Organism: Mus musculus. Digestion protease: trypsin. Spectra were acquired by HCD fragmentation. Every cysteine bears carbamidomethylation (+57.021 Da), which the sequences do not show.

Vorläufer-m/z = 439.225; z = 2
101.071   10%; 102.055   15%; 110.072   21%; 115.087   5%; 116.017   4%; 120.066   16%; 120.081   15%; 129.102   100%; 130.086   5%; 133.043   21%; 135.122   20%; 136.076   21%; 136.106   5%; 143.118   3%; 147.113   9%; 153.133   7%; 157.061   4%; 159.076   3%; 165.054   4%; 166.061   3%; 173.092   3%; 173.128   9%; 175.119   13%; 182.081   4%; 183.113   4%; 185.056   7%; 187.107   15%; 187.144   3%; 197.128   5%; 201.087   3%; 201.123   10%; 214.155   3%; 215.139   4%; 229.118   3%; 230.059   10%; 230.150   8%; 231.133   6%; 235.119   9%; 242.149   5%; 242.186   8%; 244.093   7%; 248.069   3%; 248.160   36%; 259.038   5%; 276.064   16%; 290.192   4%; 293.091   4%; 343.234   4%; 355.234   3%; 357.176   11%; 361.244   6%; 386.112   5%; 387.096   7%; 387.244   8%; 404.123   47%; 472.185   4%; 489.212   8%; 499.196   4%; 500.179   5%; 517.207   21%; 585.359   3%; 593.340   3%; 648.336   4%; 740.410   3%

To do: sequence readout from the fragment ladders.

In neutral form, the 2+ precursor at m/z 439.225 has a mass of 876.435 Da.

In the y series, reading runs from the C-terminus and begins at water plus a proton (19.018):
y1 120.066: +101.048 = T
y2 248.160: +128.094 = K
y3 361.244: +113.084 = L/I
Beyond the last y ion, up to the whole peptide (MH+): 516.20 = an unresolved gap

b series, read from the N-terminus, beginning at a proton (1.007):
b2 276.064: +275.057 = a gap that may be C(+57.02) + D (this step gives no order)
b3 404.123: +128.059 = Q
b4 517.207: +113.084 = L/I
Last b -> MH+ - H2O (whole peptide): 342.23 = an unresolved gap

These steps get as far as [275.057 Da]QLLKT, leaving the gaps open. L is written for L/I.

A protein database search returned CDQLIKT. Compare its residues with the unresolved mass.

C[Carbamidomethyl]D accounts for the 275.057 gap (calc. 275.058).
Peptide mass: 876.438 Da (calculated).

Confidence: 98%
Peak assignments: 101.071 [imm(Q)]; 102.055 [y1-18]; 120.066 [y1]; 133.043 [a1]; 230.150 [y2-18]; 231.133 [y2-17]; 248.069 [a2]; 248.160 [y2]; 276.064 [b2]; 343.234 [y3-18]; 355.234 [int(QLI)]; 357.176 [int(DQL)]; 361.244 [y3]; 386.112 [b3-18]; 387.096 [b3-17]; 404.123 [b3]; 489.212 [a4]; 499.196 [b4-18]; 500.179 [b4-17]; 517.207 [b4]; 585.359 [y5-17]